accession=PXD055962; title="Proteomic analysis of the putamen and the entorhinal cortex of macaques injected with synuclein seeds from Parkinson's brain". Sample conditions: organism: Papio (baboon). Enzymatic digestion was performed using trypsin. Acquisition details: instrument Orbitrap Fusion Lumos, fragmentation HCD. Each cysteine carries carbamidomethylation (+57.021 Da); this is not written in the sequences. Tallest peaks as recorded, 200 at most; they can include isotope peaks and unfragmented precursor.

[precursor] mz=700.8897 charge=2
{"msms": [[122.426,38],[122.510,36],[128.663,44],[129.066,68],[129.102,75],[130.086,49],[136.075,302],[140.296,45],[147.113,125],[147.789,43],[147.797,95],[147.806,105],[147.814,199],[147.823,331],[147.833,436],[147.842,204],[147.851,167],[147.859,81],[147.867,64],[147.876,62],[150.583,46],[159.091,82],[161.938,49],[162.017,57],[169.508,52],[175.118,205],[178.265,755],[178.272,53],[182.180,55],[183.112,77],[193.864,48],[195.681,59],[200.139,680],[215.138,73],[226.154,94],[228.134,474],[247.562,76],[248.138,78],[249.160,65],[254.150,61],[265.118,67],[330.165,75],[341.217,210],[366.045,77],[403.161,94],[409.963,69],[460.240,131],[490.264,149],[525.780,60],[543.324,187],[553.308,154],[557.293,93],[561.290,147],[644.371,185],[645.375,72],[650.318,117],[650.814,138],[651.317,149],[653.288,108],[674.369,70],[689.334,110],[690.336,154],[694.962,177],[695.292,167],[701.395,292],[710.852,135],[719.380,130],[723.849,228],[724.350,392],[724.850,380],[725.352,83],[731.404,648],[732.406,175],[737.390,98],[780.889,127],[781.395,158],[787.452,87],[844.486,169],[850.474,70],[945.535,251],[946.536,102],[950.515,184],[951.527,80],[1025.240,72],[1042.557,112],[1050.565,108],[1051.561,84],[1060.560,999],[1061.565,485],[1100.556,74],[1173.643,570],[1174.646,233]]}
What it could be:
1. NLIDTLSTPLTGR - 99%
Elemental formula: C60H105N17O21
Calculated mass: 1399.7671 Da
Mass error: -1.6 ppm
Cleavages seen: 8 of 12
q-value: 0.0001
Protein match: ARFGEF family member 3 (ARFGEF3, A0A2I3NBZ9)
Protein positions: 871-883
Matched peaks:
m/z 175.118: y1
m/z 200.139: a2
m/z 228.134: b2
m/z 330.165: internal IDT
m/z 341.217: b3
m/z 543.324: y5
m/z 557.293: b5
m/z 644.371: y6
m/z 645.375: y6 M+1
m/z 731.404: y7
m/z 732.406: y7 M+1
m/z 844.486: y8
m/z 945.535: y9
m/z 946.536: y9 M+1
m/z 1042.557: y10-H2O
m/z 1060.560: y10
m/z 1061.565: y10 M+1
m/z 1173.643: y11
m/z 1174.646: y11 M+1